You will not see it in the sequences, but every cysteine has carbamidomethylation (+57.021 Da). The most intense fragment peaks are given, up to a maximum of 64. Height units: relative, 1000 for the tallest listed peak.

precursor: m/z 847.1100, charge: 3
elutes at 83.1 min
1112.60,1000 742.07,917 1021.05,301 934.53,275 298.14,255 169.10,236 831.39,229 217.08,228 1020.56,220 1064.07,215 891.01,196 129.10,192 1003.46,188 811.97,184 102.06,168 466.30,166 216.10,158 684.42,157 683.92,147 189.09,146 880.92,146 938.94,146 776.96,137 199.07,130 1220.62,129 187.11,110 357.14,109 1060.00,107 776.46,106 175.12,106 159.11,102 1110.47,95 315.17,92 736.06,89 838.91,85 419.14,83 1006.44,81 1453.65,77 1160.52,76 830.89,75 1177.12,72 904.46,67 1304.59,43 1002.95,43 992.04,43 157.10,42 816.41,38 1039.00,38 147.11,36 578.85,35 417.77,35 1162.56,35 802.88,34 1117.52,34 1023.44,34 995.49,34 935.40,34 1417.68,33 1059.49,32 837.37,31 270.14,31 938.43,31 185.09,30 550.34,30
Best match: VSEPSGDSSAAGQPLGPAPPPPIRVR (probable)
Mods: none
Formula: C110H179N33O36
Calculated mass: 2538.3190 Da
Mass error: -4.3 ppm
Bond coverage: 16 of 25
Protein match: Tonsoku-like protein (TONSL, Q96HA7)
Protein positions: 911-936
Measured neutral mass: 2538.308 Da
Fragment ions: immonium E (102.06) | int(PS-CO) (157.10) | a2 (159.11) | b2-H2O (169.10) | y1 (175.12) | int(PS) (185.09) | b2 (187.11) | int(SE-CO) (189.09) | int(SE-H2O) (199.07) | int(SE) (217.08) | b3-H2O (298.14) | int(PSGD) (357.14) | y7²⁺ (417.77) | y8²⁺ (466.30) | y10²⁺ (550.34) | y11²⁺ (578.85) | y13²⁺ (683.92) | y13²⁺ iso1 (684.42) | y23³⁺ (742.07) | y15²⁺ (776.46) | y15²⁺ iso1 (776.96) | y16²⁺ (811.97) | y18²⁺ (891.01) | y19²⁺ (934.53) | y20²⁺ (992.04) | y21²⁺ (1020.56) | y21²⁺ iso1 (1021.05) | y22²⁺ (1064.07) | y23²⁺ (1112.60) | y24²⁺ (1177.12) | y25²⁺ (1220.62)

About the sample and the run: The sample comes from Homo sapiens. Recorded for this sample: strain: K562; material: cytoplasmic fraction; extract: total protein; method: nanoLC-MS/MS Q Exactive Plus, data-dependent. Proteins were proteolysed with trypsin. Fragmentation was done with HCD.